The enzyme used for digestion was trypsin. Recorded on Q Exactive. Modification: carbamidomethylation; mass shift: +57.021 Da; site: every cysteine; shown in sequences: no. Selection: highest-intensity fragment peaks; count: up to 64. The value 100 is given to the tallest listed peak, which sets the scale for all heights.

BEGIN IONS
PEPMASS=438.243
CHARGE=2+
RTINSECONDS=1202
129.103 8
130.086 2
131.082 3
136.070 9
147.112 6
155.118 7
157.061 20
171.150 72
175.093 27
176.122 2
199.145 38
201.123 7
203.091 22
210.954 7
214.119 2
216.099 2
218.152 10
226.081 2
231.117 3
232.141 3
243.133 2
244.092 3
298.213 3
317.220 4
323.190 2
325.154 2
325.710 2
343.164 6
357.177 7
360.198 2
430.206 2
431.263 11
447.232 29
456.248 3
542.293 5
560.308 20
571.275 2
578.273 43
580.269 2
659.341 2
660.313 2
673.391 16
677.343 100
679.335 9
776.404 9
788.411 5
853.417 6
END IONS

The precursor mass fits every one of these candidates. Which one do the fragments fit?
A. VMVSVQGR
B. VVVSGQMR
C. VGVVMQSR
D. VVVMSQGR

D, which is VVVMSQGR. b and y ions matched: 5 for A, 5 for B, 2 for C and 8 for D.

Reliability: very high
Fragment matches: a2 171.150; b2 199.145; internal SQ 216.099; internal VM 231.117; y2 232.141; b3 298.213; y3 360.198; y4-NH3 430.206; y4 447.232; y5 578.273; y6-NH3 660.313; y6 677.343; y7 776.404
Likely also present: SDIENVAK, 2+, precursor 438.23. Ions: y1 147.112; y2 218.152; y3 317.220; y4 431.263; y5 560.308; y6 673.391